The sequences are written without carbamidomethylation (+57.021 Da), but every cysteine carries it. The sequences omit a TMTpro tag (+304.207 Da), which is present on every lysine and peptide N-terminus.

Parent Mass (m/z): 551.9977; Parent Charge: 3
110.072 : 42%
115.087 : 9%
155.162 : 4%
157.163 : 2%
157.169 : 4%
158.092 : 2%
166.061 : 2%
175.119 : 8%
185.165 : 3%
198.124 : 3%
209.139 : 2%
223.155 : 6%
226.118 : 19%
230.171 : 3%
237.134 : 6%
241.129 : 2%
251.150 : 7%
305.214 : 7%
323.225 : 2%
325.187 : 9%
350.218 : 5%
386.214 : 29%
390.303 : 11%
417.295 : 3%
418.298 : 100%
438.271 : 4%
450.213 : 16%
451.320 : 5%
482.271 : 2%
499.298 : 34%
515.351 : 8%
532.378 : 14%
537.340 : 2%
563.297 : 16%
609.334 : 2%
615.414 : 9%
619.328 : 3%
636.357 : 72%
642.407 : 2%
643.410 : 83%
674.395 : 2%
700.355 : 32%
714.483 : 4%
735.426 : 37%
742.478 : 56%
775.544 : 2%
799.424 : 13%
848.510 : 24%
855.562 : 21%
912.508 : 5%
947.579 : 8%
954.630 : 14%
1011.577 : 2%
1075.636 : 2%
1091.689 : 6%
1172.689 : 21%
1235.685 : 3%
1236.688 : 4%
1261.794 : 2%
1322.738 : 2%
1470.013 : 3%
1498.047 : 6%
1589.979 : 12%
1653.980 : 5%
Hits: {"IPQVLVHLGAM[+15.9949]R": "99%"}
Modifications: oxidation on M11 | Formula: C68[13C]7H129N19[15N]2O18S | Calculated mass: 1652.9721 Da | Source protein: Queuosine 5'-phosphate N-glycosylase/hydrolase (CUNH9orf64, A0A9F2WFL8) | Measured neutral mass: 1652.971 Da
Assigned peaks:
mz,ion
110.072,imm H
158.092,y1-NH3
175.119,y1
198.124,int. PQ-CO
209.139,int. VH-CO
223.155,int. HL-CO
226.118,int. PQ
237.134,int. VH
251.150,int. HL
305.214,tag ion
325.187,int. PQV
350.218,int. LVH
386.214,y4-CH4SO
390.303,a1
418.298,b1
438.271,int. PQVL
450.213,y4
499.298,y5-CH4SO
515.351,b2
537.340,b7-H2O++
563.297,y5
615.414,a3
636.357,y6-CH4SO
643.410,b3
674.395,int. PQVLVH
700.355,y6
714.483,a4
735.426,y7-CH4SO
742.478,b4
799.424,y7
848.510,y8-CH4SO
855.562,b5
912.508,y8
947.579,y9-CH4SO
954.630,b6
1011.577,y9
1075.636,y10-CH4SO
1091.689,b7
1172.689,y11-CH4SO
1236.688,y11
1261.794,b9
1653.980,precursor

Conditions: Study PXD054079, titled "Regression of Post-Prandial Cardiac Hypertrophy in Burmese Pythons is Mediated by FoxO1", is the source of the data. Organism of origin: Python bivittatus. Sample conditions: material: heart ventricle tissue; mixed: pooled feeding timepoints (TMT multiplex). Protease used: trypsin. MS/MS acquired on Q Exactive HF-X. Multiply charged fragments may be listed at their singly charged m/z, since the data were charge-deconvoluted.